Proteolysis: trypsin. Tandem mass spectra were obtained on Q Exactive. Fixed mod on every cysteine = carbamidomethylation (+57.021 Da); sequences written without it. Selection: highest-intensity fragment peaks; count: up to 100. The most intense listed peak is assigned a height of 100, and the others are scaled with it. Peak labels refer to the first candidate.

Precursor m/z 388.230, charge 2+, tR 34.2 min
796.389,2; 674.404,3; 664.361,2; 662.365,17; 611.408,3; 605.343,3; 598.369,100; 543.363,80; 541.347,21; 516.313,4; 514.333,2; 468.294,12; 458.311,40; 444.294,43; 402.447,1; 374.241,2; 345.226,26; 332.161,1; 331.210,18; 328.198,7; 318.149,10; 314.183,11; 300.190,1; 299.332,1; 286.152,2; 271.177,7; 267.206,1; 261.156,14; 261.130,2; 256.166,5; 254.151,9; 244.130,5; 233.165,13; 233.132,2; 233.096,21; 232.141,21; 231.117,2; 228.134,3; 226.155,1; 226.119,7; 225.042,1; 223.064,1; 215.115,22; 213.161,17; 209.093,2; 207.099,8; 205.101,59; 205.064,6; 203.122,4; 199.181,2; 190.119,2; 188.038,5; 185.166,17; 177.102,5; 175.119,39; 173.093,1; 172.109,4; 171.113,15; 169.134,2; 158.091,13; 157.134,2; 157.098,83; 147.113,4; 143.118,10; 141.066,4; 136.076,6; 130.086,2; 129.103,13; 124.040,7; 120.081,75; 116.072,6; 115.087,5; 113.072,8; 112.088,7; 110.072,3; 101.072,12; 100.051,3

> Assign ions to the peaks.
imm R-NH3: 112.09
y1-NH3: 158.09
y1: 175.12
a2: 205.10
y2-NH3: 215.12
y2: 232.14
b2: 233.10
y3-NH3: 314.18
y3: 331.21
b3: 332.16
y4: 444.29
y5: 543.36
y6: 674.40

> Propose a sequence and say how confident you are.
- TMVLVGR [98%]